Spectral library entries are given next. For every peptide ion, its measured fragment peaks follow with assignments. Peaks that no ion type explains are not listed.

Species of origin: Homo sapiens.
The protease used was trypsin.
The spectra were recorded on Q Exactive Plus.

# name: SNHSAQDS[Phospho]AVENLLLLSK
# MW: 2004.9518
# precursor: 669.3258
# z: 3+
m/z           intensidad    asignación
129.102       337           y(1)-H2O
130.084       70            y(1)-NH3
147.113       319           y(1)
171.113       47            int. AV
185.055       64            b(2)-NH3
199.180       78            int. LL-CO
202.082       199           b(2)
227.175       186           int. LL
229.117       200           int. VE
234.144       561           y(2)
244.091       104           int. QD
321.130       60            b(3)-H2O
339.167       89            int. ENL-H2O
341.216       214           int. NLL
347.228       436           y(3)
357.175       108           int. ENL
405.161       212           b(8)-H3PO4^2
440.681       559           b(9)-H3PO4^2
454.301       120           int. NLLL
460.312       459           y(4)
470.259       97            int. ENLL
490.217       105           b(10)-H3PO4^2
573.394       410           y(5)
625.267       255           b(6)
686.479       284           y(6)
740.297       125           b(7)
800.518       612           y(7)
880.353       999           b(9)-H3PO4
929.566       950           y(8)
Certainty: confident, 99%

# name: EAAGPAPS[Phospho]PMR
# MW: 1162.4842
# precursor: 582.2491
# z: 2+
m/z           intensidad    asignación
127.086       53            int. GP-CO
141.102       68            int. PA-CO
155.081       175           int. GP
158.092       15            y(1)-NH3
169.097       83            int. PA
173.094       176           a(2)
175.118       191           y(1)
183.077       89            b(2)-H2O
201.087       136           b(2)
226.118       254           int. AGP
254.113       175           b(3)-H2O
272.123       25            b(3)
297.154       18            int. AAGP
311.134       120           b(4)-H2O
334.134       258           y(5)^2
369.190       60            y(7)-H3PO4^2
403.211       212           y(3)
408.186       53            b(5)-H2O
418.177       93            y(7)^2
446.686       50            y(8)^2
472.229       40            y(4)-H3PO4
569.285       999           y(5)-H3PO4
640.320       99            y(6)-H3PO4
667.260       197           y(5)
737.375       405           y(7)-H3PO4
794.394       215           y(8)-H3PO4
865.436       134           y(9)-H3PO4
892.364       136           y(8)
Certainty: confident, 99%